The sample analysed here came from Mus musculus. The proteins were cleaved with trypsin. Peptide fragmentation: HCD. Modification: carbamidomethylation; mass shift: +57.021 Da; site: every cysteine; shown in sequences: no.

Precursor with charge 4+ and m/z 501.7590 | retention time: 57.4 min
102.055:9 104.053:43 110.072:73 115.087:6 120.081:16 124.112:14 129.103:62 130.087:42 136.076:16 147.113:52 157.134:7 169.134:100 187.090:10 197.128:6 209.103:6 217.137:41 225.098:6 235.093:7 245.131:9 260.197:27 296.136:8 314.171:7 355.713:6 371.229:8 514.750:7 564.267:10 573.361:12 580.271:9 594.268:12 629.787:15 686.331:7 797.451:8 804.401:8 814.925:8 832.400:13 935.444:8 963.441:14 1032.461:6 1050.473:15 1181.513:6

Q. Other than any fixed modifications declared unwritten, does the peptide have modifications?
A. Negative.

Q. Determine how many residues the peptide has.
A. Residue count: 17.

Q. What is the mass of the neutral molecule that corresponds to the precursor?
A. M = (m/z − 1.00728) × 4 = 2003.007 Da.

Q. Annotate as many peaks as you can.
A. 147.113 is y1 +K, 260.197 is y2 +L, 573.361 is y5 +AIE, 355.713 is y6^2 +H, 797.451 is y7 +S, 814.925 is y14^2, 245.131 is b2 +LM, 963.441 is b8, 129.103 is y1-18, 130.087 is y1-17, 371.229 is y3-18, 217.137 is a2, 935.444 is a8, 209.103 is int(HA), 225.098 is int(SH), 296.136 is int(SHA), 314.171 is int(AIE), 102.055 is immonium E, 104.053 is immonium M, 110.072 is immonium H

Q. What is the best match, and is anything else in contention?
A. LMMSQRESLMSHAIELK
Est. probability: 0.99
Also possible: none

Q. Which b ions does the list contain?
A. b2 and b8.

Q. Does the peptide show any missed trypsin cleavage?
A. Yes: after R6 (1 in all).

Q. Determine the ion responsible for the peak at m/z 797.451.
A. The ion observed at m/z 797.451 is y7. It represents the last 7 residues (SHAIELK), charge 1+.

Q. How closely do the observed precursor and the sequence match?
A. The calculated m/z is 501.7573, so the error is +3.3 ppm.